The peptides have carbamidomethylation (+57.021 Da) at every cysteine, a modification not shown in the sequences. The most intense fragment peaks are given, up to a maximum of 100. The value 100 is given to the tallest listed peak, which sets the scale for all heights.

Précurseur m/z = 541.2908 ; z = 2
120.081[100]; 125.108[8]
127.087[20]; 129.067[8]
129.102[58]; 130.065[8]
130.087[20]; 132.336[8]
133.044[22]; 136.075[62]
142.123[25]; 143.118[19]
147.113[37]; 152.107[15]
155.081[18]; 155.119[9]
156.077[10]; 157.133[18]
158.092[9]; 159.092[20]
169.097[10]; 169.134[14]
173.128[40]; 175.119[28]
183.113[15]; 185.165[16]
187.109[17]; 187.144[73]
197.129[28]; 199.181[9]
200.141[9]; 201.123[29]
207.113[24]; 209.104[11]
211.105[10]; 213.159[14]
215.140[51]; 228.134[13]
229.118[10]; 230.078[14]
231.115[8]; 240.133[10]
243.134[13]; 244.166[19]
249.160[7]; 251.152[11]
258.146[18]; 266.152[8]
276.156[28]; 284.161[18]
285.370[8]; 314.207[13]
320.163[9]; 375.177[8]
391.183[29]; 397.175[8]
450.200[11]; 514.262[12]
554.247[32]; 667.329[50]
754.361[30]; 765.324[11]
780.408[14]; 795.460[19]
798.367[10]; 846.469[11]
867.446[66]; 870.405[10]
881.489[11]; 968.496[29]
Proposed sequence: LTSILYDEK
Assignment confidence: firm, 99%
Molecular formula: C49H80N10O17
Error: -3.0 ppm
Share of listed intensity explained: 43%
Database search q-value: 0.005
Observed mass: 1080.567 Da
Order not shown by the fragments: none
Assignments:
129.102  y1-H2O
130.087  y1-NH3
136.075  immonium Y
147.113  y1
187.144  a2
197.129  b2-H2O
215.140  b2
258.146  y2-H2O
276.156  y2
284.161  b3-H2O
314.207  internal-SIL
391.183  y3
554.247  y4
667.329  y5
780.408  y6
867.446  y7
968.496  y8

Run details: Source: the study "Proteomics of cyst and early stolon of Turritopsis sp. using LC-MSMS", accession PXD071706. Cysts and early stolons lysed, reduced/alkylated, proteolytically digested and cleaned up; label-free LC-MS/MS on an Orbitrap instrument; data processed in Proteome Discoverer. Sample conditions: organism: Turritopsis sp; material: early stolon; treatment: mechanical injury. Proteolytic enzyme: trypsin. The mass spectrometer used was LTQ Orbitrap, with HCD as the fragmentation method.